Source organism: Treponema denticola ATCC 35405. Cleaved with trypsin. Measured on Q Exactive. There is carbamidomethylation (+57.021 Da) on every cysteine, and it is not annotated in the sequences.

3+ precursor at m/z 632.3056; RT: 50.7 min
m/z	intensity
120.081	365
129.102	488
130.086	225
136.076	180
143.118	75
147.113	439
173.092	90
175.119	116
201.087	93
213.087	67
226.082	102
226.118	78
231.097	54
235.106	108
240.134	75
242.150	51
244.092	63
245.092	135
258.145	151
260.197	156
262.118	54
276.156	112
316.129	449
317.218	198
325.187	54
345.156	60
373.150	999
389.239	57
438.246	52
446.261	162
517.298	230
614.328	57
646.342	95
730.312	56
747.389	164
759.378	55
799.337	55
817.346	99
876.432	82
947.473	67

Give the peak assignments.
147.113 y1 +K | 276.156 y2 +E | 389.239 y3 +L | 446.261 y4 +G | 517.298 y5 +A | 646.342 y6 +E | 747.389 y7 +T | 876.432 y8 +E | 947.473 y9 +A | 244.092 b2 +EN | 129.102 y1-H2O | 130.086 y1-NH3 | 258.145 y2-H2O | 226.082 b2-H2O | 373.150 b3-H2O | 730.312 b6-H2O | 817.346 b7-H2O | 173.092 internal-AE-CO | 201.087 internal-AE | 213.087 internal-ET-H2O | 231.097 internal-ET | 242.150 internal-AGL | 262.118 internal-NF | 120.081 imm F

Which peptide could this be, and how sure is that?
{"ENFNKDSLAETEAGLEK": "almost certain, 99%"}

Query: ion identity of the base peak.
Peak m/z 373.150 -> b3-H2O: the first 3 residues (ENF), charge 1+ after loss of water.